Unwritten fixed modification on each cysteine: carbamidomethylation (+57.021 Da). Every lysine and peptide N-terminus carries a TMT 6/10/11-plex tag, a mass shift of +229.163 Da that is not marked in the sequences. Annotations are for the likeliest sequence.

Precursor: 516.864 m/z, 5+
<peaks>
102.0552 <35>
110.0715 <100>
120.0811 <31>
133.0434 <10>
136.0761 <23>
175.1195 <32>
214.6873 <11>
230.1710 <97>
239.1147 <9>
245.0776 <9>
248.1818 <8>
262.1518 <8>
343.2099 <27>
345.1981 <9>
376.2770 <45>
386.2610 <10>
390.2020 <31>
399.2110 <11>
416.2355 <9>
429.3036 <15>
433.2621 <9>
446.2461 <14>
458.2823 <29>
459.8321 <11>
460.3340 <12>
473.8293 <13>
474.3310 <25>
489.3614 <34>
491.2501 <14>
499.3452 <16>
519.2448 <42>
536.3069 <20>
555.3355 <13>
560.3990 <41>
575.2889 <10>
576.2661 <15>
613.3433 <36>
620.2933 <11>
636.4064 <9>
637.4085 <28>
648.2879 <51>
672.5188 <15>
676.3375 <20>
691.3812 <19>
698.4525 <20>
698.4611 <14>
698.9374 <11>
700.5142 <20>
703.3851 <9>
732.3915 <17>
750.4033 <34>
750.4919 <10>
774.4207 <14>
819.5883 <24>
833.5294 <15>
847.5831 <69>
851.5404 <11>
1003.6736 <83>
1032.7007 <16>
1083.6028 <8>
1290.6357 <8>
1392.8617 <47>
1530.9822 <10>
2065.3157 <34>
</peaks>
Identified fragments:
y1	175.1195
y2	262.1518
y3	399.2110
y5	613.3433
y6	750.4033
b1	390.2020
b2	519.2448
b3	648.2879
y6-H2O	732.3915
a2	491.2501
a3	620.2933
int(KETD)	703.3851
immonium E	102.0552
immonium H	110.0715
immonium F	120.0811
immonium C(cam)	133.0434
immonium Y	136.0761
tag ion	230.1710
Sequence: CEEVAKETDFYHTLHSR [near certain]
PTMs: only the fixed ones | Chemical formula: C107[13C]8H176N28[15N]2O35S | Theoretical neutral mass: 2579.2844 Da | Explained intensity: 39% | Bonds covered: 8 of 16 | Source protein: Disks large homolog 5 (DLG5, Q8TDM6) | Observed mass: 2579.284 Da | Residues whose order the peaks leave open: V4-Y11, T13-L14

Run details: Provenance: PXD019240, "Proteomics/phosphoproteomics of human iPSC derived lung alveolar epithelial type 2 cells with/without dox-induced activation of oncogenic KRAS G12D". The specimen is from Homo sapiens. Sample conditions: strain: iPSC line with NKX2-1 GFP and SFTPC tdTomato reporters; material: iPSC-derived alveolar epithelial type 2 cells; genotype: doxycycline-inducible KRAS G12D in AAVS1; extract: whole proteome; tmt mix: doxycycline vs vehicle. Digestion enzyme: trypsin. The mass spectrometer used for acquisition was Q Exactive HF-X. These are deconvoluted peaks, so an ion of higher charge, the precursor included, can appear at its 1+ m/z.